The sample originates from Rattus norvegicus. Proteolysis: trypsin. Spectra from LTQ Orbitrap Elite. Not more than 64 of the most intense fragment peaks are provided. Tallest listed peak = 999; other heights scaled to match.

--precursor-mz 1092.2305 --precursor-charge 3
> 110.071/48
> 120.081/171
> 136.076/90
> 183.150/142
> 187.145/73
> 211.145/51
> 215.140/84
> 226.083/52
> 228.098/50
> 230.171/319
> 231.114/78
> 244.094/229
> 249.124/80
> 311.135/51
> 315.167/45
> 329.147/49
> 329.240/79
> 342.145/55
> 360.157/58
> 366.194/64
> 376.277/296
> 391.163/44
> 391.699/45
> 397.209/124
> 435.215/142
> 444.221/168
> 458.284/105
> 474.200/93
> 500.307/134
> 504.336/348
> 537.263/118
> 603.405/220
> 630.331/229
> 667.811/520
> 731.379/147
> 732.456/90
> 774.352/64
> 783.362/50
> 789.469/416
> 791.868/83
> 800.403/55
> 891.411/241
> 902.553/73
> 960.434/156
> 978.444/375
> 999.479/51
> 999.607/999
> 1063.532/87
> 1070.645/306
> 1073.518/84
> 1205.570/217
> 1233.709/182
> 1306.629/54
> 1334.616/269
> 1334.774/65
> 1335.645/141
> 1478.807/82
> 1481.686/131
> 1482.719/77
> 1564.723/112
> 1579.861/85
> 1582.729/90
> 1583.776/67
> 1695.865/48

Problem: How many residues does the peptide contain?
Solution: Number of residues: 26.

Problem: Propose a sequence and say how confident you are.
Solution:
- (+229.16)-VEGDTC(+57.02)SLNEFTITGSTYAPIGEVQK(+229.16) (prob. 0.99)

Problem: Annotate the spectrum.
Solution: 999.607: y7+, 789.469: y5+, 978.444: b7+, 504.336: y2+, 230.171: cleaved tag, 1070.645: y8+, 376.277: y1+, 1334.616: b10+, 891.411: b6+, 244.094: int NE, 630.331: b4+, 603.405: y3+, 1205.570: b9+, 1233.709: y9+, 120.081: imm. F, 960.434: b7-H2O+, 731.379: b5+, 183.150: int PI-CO, 500.307: y7++, 1481.686: b11+, 397.209: int PIGE, 1564.723: b12-H2O+, 458.284: b2+, 136.076: imm. Y, 1582.729: b12+, 1579.861: y13+, 1073.518: b8-H2O+, 215.140: int TI, 1478.807: y12+, 249.124: int FT, 329.240: b1+, 231.114: int FT-H2O, 902.553: y6+, 187.145: int TI-CO, 226.083: int NE-H2O, 211.145: int PI, 315.167: int SLN, 391.163: int NEF

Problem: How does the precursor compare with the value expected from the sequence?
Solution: The m/z calculates to 1092.2233, so the error is +6.6 ppm.

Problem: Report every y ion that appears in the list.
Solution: y1, y2, y3, y5, y6, y7, y8, y9, y12 and y13.

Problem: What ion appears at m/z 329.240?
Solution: The m/z 329.240 peak is b1+, meaning the first residue (V), charge 1+.